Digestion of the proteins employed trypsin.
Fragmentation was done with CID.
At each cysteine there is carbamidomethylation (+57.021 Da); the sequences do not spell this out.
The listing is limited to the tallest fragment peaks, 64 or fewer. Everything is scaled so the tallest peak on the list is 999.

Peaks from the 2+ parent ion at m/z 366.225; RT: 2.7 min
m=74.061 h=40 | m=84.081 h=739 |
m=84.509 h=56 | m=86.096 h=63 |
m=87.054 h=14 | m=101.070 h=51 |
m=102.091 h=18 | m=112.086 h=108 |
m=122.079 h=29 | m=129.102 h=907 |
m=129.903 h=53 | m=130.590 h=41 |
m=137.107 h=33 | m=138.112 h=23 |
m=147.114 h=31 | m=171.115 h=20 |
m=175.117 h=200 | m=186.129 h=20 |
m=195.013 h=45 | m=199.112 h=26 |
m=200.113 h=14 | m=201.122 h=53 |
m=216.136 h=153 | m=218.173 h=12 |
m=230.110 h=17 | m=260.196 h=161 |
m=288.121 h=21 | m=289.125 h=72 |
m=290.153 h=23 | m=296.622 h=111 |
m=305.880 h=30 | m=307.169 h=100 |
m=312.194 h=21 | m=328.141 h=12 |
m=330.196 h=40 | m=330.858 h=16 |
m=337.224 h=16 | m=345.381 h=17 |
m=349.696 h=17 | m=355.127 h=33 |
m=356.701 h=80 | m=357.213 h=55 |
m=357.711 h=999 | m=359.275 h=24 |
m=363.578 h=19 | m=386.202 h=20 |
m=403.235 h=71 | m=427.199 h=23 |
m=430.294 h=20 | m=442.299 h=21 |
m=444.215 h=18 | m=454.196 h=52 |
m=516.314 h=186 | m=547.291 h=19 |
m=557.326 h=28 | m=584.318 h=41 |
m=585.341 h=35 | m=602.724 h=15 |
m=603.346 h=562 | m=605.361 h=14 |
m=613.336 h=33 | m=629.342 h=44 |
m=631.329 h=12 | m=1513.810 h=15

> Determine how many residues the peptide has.
7 amino acid residues.

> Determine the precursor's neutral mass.
The m/z less the proton mass (1.00728), all multiplied by 2, is 730.435 Da.

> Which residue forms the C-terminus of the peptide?
That is lysine (K).

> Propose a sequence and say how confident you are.
KSAANLK - 85%

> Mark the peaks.
84.08: immonium K-NH3 | 86.10: immonium L/I | 87.05: immonium N | 129.10: y1-H2O | 147.11: y1 | 216.14: b2 | 260.20: y2 | 357.21: prec-H2O++ | 357.71: prec-NH3++ | 516.31: y5 | 585.34: b6 | 603.35: y6

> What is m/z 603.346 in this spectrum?
That peak, m/z 603.346, is y6: the last 6 residues (SAANLK), charge 1+.